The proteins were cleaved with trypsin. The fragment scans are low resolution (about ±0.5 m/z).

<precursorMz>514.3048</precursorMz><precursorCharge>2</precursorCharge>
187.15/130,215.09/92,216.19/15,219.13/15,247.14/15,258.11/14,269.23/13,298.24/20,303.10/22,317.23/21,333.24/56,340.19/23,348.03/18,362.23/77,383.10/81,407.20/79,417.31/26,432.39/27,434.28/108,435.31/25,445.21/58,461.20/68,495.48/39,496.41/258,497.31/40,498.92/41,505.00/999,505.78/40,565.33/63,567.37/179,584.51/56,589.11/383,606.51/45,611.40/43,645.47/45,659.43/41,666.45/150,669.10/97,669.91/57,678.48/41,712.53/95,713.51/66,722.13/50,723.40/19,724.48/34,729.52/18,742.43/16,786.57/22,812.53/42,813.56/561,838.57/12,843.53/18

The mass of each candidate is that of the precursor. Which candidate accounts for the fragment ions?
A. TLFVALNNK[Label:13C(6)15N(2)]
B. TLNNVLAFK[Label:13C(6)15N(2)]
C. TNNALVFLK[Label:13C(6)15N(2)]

A, sequence TLFVALNNK[Label:13C(6)15N(2)].

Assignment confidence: 99%
Fragment annotation: 269.23 (y2); 383.10 (y3); 496.41 (y4); 567.37 (y5); 666.45 (y6); 813.56 (y7); 215.09 (b2); 362.23 (b3); 461.20 (b4); 645.47 (b6); 187.15 (a2); 505.00 (precursor-H2O^2); 497.31 (y4 iso1)